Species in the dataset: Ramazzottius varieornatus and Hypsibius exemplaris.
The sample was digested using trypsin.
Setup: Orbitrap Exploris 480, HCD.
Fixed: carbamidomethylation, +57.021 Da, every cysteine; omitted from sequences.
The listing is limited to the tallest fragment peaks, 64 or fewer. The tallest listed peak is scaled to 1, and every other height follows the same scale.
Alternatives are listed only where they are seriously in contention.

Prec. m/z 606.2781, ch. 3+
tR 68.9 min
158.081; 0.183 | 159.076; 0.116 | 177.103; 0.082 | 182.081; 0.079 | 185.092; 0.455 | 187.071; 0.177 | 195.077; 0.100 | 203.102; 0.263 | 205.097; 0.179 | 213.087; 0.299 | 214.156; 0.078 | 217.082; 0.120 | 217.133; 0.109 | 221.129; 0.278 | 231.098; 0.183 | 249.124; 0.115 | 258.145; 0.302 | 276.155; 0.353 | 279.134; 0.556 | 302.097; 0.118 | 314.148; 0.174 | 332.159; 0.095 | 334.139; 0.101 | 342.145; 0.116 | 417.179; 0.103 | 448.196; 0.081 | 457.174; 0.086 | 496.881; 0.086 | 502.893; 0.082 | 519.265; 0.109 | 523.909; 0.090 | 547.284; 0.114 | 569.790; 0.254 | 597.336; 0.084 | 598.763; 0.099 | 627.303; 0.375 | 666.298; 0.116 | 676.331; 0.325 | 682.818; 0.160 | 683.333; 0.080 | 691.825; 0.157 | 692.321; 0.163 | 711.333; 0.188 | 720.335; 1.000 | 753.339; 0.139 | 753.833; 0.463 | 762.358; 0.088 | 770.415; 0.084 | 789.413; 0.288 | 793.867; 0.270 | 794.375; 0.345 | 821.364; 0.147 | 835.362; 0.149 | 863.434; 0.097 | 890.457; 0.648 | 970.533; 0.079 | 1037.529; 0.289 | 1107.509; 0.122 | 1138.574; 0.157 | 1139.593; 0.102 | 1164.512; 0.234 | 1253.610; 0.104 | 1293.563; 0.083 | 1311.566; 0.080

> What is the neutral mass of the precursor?
1815.812 Da, where the mass equals 3 times (m/z − 1.00728).

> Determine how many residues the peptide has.
The peptide has 15 residues.

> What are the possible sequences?
ETFGEDTFTIERDEK
Confidence: 99%

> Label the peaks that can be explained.
y2 276.155
y4 547.284
y5 676.331
y6 789.413
y7 890.457
y8 1037.529
y8++ 519.265
y9 1138.574
y9++ 569.790
y10 1253.610
y10++ 627.303
y11++ 691.825
y12++ 720.335
y13++ 793.867
b2 231.098
y2-H2O 258.145
y11-H2O++ 682.818
y12-H2O++ 711.333
b2-H2O 213.087
b4-H2O 417.179
a2 203.102
internal-GE-CO 159.076
internal-FG-CO 177.103
internal-GE 187.071
internal-FG 205.097
internal-DT 217.082
internal-TF-CO 221.129
internal-TF 249.124
internal-GED 302.097
internal-FGE 334.139
y11++ isotope 692.321
y13++ isotope 794.375

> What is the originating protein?
Tyrosine--tRNA ligase (RvY_16965-1, A0A1D1W6M2, Ramazzottius varieornatus), residues 303 to 317.

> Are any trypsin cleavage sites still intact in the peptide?
After R12; 1 in total.

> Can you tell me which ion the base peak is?
The peak at m/z 720.335 comes from y12++, that is, the last 12 residues (GEDTFTIERDEK), charge 2+.